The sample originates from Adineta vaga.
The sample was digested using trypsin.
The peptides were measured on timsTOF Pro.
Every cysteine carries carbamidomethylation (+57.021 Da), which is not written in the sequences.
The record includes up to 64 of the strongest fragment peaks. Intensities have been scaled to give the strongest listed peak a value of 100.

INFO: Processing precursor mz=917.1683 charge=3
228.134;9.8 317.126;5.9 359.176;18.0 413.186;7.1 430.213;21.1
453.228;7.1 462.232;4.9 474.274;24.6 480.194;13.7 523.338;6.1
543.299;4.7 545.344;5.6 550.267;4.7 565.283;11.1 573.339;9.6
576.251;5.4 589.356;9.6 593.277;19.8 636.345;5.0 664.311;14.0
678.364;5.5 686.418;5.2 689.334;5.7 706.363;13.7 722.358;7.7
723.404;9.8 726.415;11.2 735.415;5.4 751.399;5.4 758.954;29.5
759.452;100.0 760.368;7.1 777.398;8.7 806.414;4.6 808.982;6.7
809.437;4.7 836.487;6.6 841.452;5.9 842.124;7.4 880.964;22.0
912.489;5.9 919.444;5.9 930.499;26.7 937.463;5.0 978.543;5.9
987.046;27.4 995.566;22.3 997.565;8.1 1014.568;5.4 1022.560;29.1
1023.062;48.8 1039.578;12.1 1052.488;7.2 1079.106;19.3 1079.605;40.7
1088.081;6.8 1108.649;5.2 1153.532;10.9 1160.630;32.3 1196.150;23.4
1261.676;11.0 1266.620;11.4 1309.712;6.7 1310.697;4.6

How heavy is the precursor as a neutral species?
Take the m/z, subtract 1.00728, multiply what remains by 3, and you get 2748.483 Da.

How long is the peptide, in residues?
Residues: 26.

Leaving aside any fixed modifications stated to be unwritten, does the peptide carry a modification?
Yes - deamidation on Q19.

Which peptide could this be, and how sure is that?
INMAYLAIVGSHAVNGVAQ(deam)IHSELLK - very likely

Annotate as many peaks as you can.
228.13: b2 | 317.13: int. NMA | 359.18: b3 | 413.19: b4-NH3 | 430.21: b4 | 480.19: int. NMAY | 565.28: a5 | 576.25: b5-NH3 | 589.36: y5 | 593.28: b5 | 678.36: a6 | 689.33: b6-NH3 | 706.36: b6 | 726.42: y6 | 760.37: b7-NH3 | 777.40: b7 | 806.41: b16^2 | 841.45: y24^3 | 880.96: y17^2 | 930.50: y18^2 | 978.54: y19-NH3^2 | 987.05: y19^2 | 1022.56: y20^2 | 1023.06: y20^2 M+1 | 1039.58: y9 | 1079.11: y21^2 | 1079.61: y21^2 M+1 | 1160.63: y22^2 | 1196.15: y23^2 | 1261.68: y24^2 | 1309.71: y12